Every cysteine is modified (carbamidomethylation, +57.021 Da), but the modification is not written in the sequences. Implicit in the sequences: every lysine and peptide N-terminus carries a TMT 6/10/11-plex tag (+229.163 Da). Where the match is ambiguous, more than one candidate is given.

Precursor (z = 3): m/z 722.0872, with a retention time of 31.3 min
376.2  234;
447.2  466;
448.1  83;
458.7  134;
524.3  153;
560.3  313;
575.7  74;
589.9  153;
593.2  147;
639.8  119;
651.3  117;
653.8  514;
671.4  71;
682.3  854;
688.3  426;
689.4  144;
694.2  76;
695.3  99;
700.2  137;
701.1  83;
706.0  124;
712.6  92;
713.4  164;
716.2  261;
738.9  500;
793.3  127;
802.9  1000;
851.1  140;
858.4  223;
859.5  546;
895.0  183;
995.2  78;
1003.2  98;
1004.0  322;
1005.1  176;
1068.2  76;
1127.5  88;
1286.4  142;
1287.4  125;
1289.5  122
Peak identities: 376.2: y(1) +K, 447.2: y(2) +A, 560.3: y(3) +I, 688.3: y(4) +Q, 858.4: y(6) +GI, 458.7: b(4)++, 524.3: b(5)++ +M, 589.9: b(6)++ +M, 653.8: b(7)++ +Q, 682.3: b(8)++ +G, 738.9: b(9)++ +I, 802.9: b(10)++ +Q, 859.5: b(11)++ +I, 895.0: b(12)++ +A, 671.4: y(4)-NH3, 1289.5: b(7)-NH3, 716.2: prec-H2O+++, 448.1: y(2) isotope
Match: AKEEMMQGIQIAK
Assignment confidence: 0.99
PTMs: only the fixed ones
Theoretical neutral mass: 2163.2364 Da
Error: +1.5 ppm
Share of listed intensity explained: 69%
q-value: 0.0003
Source protein: Kinesin-like protein KIF14 (KIF14, Q15058)
Protein positions: 950-962
Species: Homo sapiens
Order taken from the database: A1-E4

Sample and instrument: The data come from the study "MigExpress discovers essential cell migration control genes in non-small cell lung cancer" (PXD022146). Biological source: Homo sapiens. Proteomes of 54 non-small cell lung cancer cell lines, classed by measured migration speed, were profiled to find genes whose expression differs between fast- and slow-migrating cells. Cell lines were multiplexed with TMT10plex together with a pooled reference, and each plex was fractionated before LC-MS. Recorded for this sample: material: cultured cells (cell lysate); medium: RPMI with 10% FBS. Digestion of the proteins employed trypsin. Which instrument and fragmentation? Orbitrap Fusion Lumos and CID. The fragment scans are low resolution (about ±0.5 m/z).